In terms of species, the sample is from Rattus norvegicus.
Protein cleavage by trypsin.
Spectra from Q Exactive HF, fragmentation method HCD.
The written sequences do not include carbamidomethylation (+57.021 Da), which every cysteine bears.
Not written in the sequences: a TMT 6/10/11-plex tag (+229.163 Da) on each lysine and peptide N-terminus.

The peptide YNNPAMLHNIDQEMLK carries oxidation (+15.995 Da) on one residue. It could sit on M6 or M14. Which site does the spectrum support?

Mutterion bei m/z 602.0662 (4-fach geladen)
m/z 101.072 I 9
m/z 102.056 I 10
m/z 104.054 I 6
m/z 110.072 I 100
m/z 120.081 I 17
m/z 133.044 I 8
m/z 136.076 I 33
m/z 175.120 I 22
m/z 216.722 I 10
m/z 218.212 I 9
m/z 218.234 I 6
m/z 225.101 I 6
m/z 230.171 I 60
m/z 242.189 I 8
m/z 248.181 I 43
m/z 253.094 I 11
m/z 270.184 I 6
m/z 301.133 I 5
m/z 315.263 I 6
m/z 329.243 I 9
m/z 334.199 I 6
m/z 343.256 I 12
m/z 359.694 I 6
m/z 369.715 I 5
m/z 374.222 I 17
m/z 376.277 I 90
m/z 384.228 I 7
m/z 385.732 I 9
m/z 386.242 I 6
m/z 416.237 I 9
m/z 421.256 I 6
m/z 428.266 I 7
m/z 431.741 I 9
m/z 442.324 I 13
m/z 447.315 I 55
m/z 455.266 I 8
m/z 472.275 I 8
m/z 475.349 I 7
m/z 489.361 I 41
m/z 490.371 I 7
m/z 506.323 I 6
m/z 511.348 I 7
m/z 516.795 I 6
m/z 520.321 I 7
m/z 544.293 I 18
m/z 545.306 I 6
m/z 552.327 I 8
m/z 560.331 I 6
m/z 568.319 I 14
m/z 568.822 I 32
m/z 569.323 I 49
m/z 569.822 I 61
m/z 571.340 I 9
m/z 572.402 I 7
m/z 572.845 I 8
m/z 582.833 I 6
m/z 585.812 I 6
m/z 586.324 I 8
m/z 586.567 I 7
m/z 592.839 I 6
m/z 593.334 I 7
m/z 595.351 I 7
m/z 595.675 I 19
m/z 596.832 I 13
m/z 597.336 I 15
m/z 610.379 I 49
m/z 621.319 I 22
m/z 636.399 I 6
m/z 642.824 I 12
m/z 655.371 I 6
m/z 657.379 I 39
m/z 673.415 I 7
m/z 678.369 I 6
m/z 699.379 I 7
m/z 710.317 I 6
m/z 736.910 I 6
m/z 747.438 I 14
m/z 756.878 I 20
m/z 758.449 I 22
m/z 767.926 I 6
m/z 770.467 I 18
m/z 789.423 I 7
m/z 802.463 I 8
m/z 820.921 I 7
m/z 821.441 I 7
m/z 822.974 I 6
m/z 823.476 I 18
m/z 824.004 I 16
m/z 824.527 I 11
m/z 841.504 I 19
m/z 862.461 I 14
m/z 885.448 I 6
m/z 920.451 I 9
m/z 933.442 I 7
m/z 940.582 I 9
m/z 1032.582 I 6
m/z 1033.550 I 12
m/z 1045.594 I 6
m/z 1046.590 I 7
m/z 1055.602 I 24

Localized to M14: YNNPAMLHNIDQEM[+15.9949]LK. On the basis of b9++ at 642.824, b11++ at 756.878 and b7 at 1033.550, the site that fits is M14, not M6.

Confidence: 0.99
Peak labels: immonium Q 101.072; immonium E 102.056; immonium M 104.054; immonium H 110.072; immonium Y 136.076; cleaved tag 230.171; y4-H2O++ 374.222; y1 376.277; y2 489.361; y3-CH4SO 572.402; b8++ 585.812; a3 593.334; b3 621.319; y3 636.399; b9++ 642.824; y4-H2O 747.438; b11++ 756.878; b5 789.423; b12++ 820.921; b6 920.451; b7 1033.550